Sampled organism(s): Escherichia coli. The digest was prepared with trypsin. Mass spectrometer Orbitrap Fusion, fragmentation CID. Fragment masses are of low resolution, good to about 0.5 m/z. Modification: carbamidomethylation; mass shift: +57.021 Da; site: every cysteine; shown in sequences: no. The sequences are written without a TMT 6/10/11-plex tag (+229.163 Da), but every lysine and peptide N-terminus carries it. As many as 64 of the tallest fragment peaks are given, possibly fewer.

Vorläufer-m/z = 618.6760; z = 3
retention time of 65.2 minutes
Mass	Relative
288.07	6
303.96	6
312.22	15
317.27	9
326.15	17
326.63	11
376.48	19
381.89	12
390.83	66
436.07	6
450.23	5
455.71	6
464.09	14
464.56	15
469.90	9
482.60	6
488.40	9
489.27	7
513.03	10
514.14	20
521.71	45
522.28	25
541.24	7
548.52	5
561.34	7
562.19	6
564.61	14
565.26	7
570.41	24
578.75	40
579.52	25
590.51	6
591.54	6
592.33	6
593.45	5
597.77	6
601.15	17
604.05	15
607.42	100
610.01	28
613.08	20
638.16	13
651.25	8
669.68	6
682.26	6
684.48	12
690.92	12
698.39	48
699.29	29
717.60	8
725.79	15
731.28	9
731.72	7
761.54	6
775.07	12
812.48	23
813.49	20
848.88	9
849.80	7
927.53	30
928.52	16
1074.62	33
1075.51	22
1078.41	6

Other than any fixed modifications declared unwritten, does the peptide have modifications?
The answer is no.

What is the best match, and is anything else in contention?
IGNHEFDNPLTVLR
Probability correct: 0.99

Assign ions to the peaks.
288.07 = y2, 326.15 = b4++, 390.83 = b5++, 464.09 = y8++ or b6++, 488.40 = y4, 514.14 = b3, 521.71 = b7++, 578.75 = b8++, 601.15 = y5, 651.25 = b4, 698.39 = y6, 775.07 = b12-H2O++, 812.48 = y7, 927.53 = y8 or b6, 1074.62 = y9, 1075.51 = y9 isotope

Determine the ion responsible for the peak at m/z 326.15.
Identity of m/z 326.15: b4++ - the first 4 residues (IGNH), charge 2+.

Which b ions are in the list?
b3, b4, b5, b7 and b8.